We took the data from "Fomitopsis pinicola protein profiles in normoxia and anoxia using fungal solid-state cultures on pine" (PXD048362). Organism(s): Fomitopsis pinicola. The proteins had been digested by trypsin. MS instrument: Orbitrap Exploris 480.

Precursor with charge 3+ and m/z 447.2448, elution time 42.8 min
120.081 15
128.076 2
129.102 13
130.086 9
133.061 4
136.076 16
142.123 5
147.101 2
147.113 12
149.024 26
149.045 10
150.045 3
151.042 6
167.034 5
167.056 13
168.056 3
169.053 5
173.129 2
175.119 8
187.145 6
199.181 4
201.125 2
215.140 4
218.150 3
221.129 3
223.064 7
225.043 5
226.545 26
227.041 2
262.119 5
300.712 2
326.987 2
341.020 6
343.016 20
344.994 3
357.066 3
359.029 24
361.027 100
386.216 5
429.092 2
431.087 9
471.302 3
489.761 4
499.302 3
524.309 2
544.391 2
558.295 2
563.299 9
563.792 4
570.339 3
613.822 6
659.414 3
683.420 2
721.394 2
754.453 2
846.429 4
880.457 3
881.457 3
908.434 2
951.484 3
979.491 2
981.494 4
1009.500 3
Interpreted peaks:
  147.11 y1
  218.15 y2
  489.76 y8++
  563.30 y9++
  613.82 y10++
  215.14 b2
  129.10 y1-H2O
  130.09 y1-NH3
  201.13 y2-NH3
  187.15 a2
  120.08 immonium F
  136.08 immonium Y
Top hit: LTFLRPAC(+57.02)YAK
Assignment confidence: 99%
Modified residues: carbamidomethylation on C8 | Molecular formula: C62H98N16O15S | Theoretical neutral mass: 1338.7118 Da | Intensity explained: 21% | Cleavages seen: 5 of 10 | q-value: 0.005 | Precursor neutral mass: 1338.713 Da